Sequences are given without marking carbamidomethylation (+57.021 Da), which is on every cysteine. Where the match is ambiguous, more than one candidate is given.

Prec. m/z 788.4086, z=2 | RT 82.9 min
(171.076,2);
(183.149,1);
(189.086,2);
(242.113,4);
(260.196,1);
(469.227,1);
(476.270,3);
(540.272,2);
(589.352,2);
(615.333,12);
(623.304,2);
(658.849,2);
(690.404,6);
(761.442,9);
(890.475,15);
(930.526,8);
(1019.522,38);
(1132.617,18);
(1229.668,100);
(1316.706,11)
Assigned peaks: y2 +LK = 260.196, y4 +SE = 476.270, y5 +L = 589.352, y6 +T = 690.404, y7 +A = 761.442, y8 +E = 890.475, y9 +E = 1019.522, y10 +L = 1132.617, y11 +P = 1229.668, y11(2+) = 615.333, y12 +S = 1316.706, y12(2+) = 658.849, b2 +TS = 189.086, b2-H2O = 171.076, b3-H2O = 242.113, internal PLEE = 469.227
Putative peptide: TSASPLEEATLSELK
Est. probability: 99%
Competing matches: none found
Molecular formula: C67H114N16O27
Precursor mass error: -0.8 ppm
Share of listed intensity explained: 95%
From protein: ATP synthase peripheral stalk subunit OSCP, mitochondrial (ATP5PO, P48047)
Location: 144-158
Organism: Homo sapiens

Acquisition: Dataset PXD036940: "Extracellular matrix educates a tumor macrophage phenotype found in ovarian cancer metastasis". Biological source: Homo sapiens. The sample: clinical group: ovarian cancer metastasis; extract: ECM enrichment, urea solubilization, trypsin digest. Digested with trypsin. Mass spectrometer: Q Exactive.